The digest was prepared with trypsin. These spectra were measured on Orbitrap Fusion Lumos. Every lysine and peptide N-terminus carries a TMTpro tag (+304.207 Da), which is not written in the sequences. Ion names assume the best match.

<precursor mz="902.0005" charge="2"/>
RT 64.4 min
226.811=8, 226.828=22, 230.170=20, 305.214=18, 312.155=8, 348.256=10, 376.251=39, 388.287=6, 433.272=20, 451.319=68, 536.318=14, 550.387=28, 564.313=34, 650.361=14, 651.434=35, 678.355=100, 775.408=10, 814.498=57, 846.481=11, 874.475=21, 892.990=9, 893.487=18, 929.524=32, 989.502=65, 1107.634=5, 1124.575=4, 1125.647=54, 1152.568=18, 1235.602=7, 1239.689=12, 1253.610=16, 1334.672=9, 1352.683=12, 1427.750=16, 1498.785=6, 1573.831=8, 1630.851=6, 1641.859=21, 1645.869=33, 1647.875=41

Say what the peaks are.
451.319 is y1 +K, 550.387 is y2 +V, 651.434 is y3 +T, 814.498 is y4 +Y, 929.524 is y5 +D, 1125.647 is y7 +PV, 1239.689 is y8 +N, 1427.750 is y10 +GM, 376.251 is b1 +A, 433.272 is b2 +G, 564.313 is b3 +M, 678.355 is b4 +N, 775.408 is b5 +P, 874.475 is b6 +V, 989.502 is b7 +D, 1152.568 is b8 +Y, 1253.610 is b9 +T, 1352.683 is b10 +V, 1107.634 is y7-H2O, 1235.602 is b9-H2O, 1334.672 is b10-H2O, 348.256 is a1, 536.318 is a3, 650.361 is a4, 846.481 is a6, 1124.575 is a8, 892.990 is parent-H2O++, 893.487 is parent-NH3++, 312.155 is int. PVD, 305.214 is whole tag

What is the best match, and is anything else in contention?
#1 AGMNPVDYTVK: 99%

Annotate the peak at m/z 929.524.
The ion observed at m/z 929.524 is y5. It represents the last 5 residues (DYTVK), charge 1+.

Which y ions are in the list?
y1, y2, y3, y4, y5, y7, y8 and y10.

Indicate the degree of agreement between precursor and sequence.
The m/z calculates to 902.0020, so the error is -1.6 ppm.